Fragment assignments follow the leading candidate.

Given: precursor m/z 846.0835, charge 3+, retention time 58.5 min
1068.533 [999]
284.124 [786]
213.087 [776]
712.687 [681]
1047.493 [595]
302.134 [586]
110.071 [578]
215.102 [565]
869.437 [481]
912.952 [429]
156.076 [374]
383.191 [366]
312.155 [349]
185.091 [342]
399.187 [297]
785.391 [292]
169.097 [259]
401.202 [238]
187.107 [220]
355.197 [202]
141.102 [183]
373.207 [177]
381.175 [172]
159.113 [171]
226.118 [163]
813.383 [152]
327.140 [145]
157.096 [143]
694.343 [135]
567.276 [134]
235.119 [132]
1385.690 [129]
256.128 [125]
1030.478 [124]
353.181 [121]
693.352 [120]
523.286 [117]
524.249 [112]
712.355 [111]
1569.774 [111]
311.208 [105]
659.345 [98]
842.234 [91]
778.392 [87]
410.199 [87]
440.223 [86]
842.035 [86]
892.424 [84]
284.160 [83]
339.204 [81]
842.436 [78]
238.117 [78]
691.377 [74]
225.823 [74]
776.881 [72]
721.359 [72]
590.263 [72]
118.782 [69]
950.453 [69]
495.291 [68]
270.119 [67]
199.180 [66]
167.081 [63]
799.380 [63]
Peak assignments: 156.08 [y1]; 270.12 [y2]; 327.14 [y3]; 440.22 [y4]; 813.38 [y8]; 950.45 [y9]; 1047.49 [y10]; 524.25 [y10^2]; 1385.69 [y14]; 693.35 [y14^2]; 1569.77 [y16]; 785.39 [y16^2]; 869.44 [y18^2]; 912.95 [y19^2]; 1068.53 [y22^2]; 215.10 [b2]; 302.13 [b3]; 401.20 [b4]; 712.36 [b7]; 799.38 [b8]; 1030.48 [y10-NH3]; 776.88 [y16-NH3^2]; 284.12 [b3-H2O]; 383.19 [b4-H2O]; 694.34 [b7-H2O]; 187.11 [a2]; 373.21 [a4]; 141.10 [int(PA-CO)]; 157.10 [int(SP-CO)]; 167.08 [int(SP-H2O)]; 169.10 [int(PA)]; 185.09 [int(SP)]; 213.09 [int(PD)]; 226.12 [int(PAG)]; 235.12 [int(PH)]; 238.12 [int(SPA-H2O)]; 256.13 [int(SPA)]; 284.16 [int(SVP)]; 312.16 [int(VPD)]; 339.20 [int(PAGI)]; 353.18 [int(SPAP)]; 355.20 [int(VSPA)]; 399.19 [int(DSVP)]; 523.29 [int(PSPAGI)]; 567.28 [int(PDVSPA)]; 110.07 [H immonium]
Assignment: VDSVPDVSPAPSPAGIPHGSQTIGNH
ID confidence: 99%
Close rivals: nothing close
Calculated monoisotopic mass: 2535.2354 Da
Precursor error: -2.6 ppm
Share of listed intensity explained: 84%
Bonds covered: 14 of 25
Protein: AT-rich interactive domain-containing protein 2 (ARID2, Q68CP9)
Protein positions: 624-649
Measured neutral mass: 2535.229 Da
Residues the ladder does not order: V1-D2, P5-V7, P9-A10, P11-S12, P13-I16, G19-T22

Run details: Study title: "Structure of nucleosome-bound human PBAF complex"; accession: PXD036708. The sample is from Homo sapiens. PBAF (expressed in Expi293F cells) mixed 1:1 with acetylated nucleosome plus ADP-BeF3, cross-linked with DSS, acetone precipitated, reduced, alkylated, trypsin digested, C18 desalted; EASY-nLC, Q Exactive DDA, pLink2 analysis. Conditions of this sample: strain: Expi293F; material: purified recombinant PBAF complex bound to acetylated nucleosome; treatment: DSS cross-linking with ADP-BeF3. The proteins were cleaved with trypsin. Spectra from Q Exactive, fragmentation method HCD.